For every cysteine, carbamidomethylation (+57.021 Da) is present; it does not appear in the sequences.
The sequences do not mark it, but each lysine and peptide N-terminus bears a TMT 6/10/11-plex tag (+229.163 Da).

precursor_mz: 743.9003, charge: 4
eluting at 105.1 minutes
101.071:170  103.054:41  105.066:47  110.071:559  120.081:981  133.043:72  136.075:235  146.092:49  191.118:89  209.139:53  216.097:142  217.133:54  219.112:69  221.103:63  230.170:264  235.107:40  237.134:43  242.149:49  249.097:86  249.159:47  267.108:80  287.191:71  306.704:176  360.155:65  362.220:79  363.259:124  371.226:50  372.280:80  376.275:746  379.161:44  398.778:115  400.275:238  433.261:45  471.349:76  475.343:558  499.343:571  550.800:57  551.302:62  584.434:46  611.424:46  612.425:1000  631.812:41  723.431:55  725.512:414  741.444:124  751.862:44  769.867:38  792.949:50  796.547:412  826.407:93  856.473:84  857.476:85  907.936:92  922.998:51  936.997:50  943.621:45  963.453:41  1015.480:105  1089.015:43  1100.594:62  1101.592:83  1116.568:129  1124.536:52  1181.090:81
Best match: none found
Neutral mass: 2971.572 Da

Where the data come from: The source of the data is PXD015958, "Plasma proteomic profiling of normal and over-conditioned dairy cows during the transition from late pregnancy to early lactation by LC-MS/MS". Sample origin: Bos taurus. The sample: strain: Holstein; material: blood plasma. Digestion: trypsin. Analysis was carried out on Q Exactive Plus.